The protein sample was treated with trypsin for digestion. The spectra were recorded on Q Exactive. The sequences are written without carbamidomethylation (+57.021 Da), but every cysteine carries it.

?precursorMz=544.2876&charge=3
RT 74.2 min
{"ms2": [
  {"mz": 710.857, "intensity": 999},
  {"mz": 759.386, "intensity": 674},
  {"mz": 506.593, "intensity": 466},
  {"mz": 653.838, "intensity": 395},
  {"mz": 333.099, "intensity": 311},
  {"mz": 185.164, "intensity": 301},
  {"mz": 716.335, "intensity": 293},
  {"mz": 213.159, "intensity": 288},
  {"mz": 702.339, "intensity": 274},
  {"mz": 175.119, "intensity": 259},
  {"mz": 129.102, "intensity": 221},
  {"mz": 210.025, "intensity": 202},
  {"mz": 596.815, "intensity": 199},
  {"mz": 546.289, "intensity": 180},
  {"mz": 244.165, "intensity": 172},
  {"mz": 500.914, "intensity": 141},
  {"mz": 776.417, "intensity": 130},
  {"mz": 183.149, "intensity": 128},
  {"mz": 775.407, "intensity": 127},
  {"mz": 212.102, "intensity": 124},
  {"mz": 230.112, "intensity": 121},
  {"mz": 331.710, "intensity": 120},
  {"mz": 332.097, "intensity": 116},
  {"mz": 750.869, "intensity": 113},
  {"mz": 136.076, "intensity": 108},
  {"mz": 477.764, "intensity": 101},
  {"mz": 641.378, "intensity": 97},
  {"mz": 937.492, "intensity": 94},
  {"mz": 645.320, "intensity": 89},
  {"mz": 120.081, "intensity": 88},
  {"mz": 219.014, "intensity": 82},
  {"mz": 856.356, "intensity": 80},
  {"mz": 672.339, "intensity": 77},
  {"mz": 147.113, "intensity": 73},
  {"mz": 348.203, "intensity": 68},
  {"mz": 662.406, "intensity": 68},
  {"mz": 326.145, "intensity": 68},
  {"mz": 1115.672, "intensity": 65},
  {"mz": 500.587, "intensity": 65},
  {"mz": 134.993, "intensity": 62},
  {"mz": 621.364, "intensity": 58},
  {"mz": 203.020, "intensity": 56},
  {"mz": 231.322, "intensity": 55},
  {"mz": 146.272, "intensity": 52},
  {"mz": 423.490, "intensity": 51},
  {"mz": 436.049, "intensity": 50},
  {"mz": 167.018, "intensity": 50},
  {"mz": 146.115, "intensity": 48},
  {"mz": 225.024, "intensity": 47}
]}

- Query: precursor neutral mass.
  From (m/z − 1.00728) × 3 we get 1629.841 Da.

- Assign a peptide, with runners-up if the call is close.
  LPNNTHYELFARR
How sure: 0.99
Other possibilities: none

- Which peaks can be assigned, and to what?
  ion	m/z
imm F	120.081
imm Y	136.076
y1	175.119
a2	183.149
internal PN	212.102
internal PNN	326.145
y5(2+)	331.710
y7(2+)	477.764
y12(3+)	506.593
y8(2+)	546.289
y9(2+)	596.815
y10-NH3(2+)	645.320
y10(2+)	653.838
y5	662.406
y11-NH3(2+)	702.339
y11(2+)	710.857
y12-NH3(2+)	750.869
y12(2+)	759.386
y7-NH3	937.492